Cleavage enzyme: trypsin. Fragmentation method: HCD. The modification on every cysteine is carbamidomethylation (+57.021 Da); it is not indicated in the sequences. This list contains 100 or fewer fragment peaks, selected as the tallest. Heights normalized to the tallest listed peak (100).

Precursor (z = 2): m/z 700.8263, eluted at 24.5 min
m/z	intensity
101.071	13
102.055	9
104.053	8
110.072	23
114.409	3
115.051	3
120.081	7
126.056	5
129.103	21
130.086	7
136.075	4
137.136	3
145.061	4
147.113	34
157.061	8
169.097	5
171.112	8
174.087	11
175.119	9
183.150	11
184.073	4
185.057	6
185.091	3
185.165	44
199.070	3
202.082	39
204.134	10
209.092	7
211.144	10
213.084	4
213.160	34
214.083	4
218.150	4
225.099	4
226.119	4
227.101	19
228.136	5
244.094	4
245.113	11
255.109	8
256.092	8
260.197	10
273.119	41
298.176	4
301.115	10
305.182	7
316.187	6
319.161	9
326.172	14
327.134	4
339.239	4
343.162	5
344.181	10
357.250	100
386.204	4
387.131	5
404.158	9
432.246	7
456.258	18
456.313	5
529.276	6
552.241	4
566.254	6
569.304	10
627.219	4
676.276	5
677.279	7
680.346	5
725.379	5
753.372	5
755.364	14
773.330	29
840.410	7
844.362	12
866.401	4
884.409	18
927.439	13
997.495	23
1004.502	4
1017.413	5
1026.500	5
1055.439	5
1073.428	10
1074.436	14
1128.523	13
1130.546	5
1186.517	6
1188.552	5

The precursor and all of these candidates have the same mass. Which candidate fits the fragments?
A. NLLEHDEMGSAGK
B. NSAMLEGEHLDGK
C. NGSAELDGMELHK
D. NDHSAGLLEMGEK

It is B, NSAMLEGEHLDGK.

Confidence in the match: very high
Assigned peaks: 102.06 = immonium E, 104.05 = immonium M, 110.07 = immonium H, 129.10 = y1-H2O, 130.09 = y1-NH3, 147.11 = y1, 174.09 = a2, 184.07 = b2-H2O, 185.06 = b2-NH3, 202.08 = b2, 204.13 = y2, 255.11 = b3-H2O, 256.09 = b3-NH3, 273.12 = b3, 319.16 = y3, 387.13 = b4-NH3, 404.16 = b4, 432.25 = y4, 569.30 = y5, 755.36 = y7, 866.40 = y8-H2O, 884.41 = y8, 997.50 = y9